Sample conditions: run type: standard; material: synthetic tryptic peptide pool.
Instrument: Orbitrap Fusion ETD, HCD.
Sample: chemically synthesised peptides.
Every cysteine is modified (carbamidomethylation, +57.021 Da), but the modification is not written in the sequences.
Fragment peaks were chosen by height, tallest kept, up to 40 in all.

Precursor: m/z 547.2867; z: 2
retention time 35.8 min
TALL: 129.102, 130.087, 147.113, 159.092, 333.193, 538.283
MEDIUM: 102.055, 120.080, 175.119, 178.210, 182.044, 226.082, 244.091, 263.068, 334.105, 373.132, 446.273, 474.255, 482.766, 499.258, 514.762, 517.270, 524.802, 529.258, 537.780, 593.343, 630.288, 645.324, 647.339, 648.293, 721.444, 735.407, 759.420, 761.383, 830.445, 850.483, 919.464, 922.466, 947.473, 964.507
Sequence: [+42.0106]-SNEKFLWK
Assignment confidence: 90%
PTMs: acetylation on the N-terminus
Calculated mass: 1092.5604 Da
Precursor mass error: -1.4 ppm
Intensity explained: 70%
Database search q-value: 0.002
Residues whose order the peaks leave open: none
Ions assigned:
102.055 → a1+
120.080 → F immonium
129.102 → y1-H2O+
130.087 → y1-NH3+
147.113 → y1+
159.092 → W immonium
226.082 → b2-H2O+
244.091 → b2+
333.193 → y2+
373.132 → b3+
446.273 → y3+
474.255 → y7-NH3++
482.766 → y7++
538.283 → p-H2O++
593.343 → y4+
630.288 → b5-H2O+
648.293 → b5+
721.444 → y5+
761.383 → b6+
850.483 → y6+
919.464 → a7+
947.473 → b7+
964.507 → y7+